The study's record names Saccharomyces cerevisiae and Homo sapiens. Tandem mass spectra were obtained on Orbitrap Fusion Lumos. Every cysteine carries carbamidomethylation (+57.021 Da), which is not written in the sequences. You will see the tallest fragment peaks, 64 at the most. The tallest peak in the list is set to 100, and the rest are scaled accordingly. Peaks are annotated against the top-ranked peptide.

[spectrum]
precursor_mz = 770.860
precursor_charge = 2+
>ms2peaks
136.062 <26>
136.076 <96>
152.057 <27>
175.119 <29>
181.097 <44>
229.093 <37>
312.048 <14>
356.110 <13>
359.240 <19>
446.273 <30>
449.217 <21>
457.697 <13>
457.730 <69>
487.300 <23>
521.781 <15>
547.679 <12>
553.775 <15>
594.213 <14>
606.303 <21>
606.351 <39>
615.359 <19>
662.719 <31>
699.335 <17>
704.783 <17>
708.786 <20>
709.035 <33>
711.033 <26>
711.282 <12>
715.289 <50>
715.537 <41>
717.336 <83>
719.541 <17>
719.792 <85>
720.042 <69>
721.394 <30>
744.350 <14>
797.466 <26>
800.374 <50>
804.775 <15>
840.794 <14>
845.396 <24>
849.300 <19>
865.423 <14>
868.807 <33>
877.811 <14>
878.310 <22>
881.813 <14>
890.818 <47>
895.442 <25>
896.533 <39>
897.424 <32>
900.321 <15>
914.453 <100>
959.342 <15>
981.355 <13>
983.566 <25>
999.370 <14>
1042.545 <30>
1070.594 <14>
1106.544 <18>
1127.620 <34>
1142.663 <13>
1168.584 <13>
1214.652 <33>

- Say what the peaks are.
  175.119 (y1), 229.093 (b2), 359.240 (y3), 487.300 (y4), 615.359 (y5), 797.466 (y7-H3PO4), 895.442 (y7), 896.533 (y8-H3PO4), 983.566 (y9-H3PO4), 1070.594 (y10-H3PO4), 1127.620 (y11-H3PO4), 1168.584 (y10), 1214.652 (y12-H3PO4)

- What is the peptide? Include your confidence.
  NNSGSSVS[+79.9663]LQQLAR, secure, 99%